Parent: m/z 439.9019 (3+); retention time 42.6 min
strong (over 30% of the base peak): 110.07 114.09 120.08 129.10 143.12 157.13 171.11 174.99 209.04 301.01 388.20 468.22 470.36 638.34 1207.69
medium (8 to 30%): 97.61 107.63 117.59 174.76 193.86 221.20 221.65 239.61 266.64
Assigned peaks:
110.07	immonium H
120.08	immonium F
129.10	y1-H2O
143.12	a2
171.11	b2
388.20	y7 2+
468.22	y8 2+
638.34	y6
Candidate: VAVLC(cam)HGFLSSK
Reliability: fairly high
Modifications: carbamidomethylation on C5
Formula: C59H96N16O16S
Theoretical neutral mass: 1316.6911 Da
Error: -5.5 ppm
Intensity explained: 45%
Species: Nitrospira moscoviensis
Order taken from the database: V1-A2, V3-L4, G7-K12

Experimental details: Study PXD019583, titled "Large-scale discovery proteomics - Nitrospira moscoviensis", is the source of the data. Organism of origin: Nitrospira moscoviensis. Recorded for this sample: run type: fraction series; strain: M-1; genome: NZ_CP011801.1; material: cells; medium: NOB mineral salts medium with nitrite; setting: membrane bioreactor, steady state; extract: soluble protein fraction, high pH reversed-phase fractionated; fraction: high pH fraction 7. The peptides result from digestion with trypsin. Instrument: Q Exactive.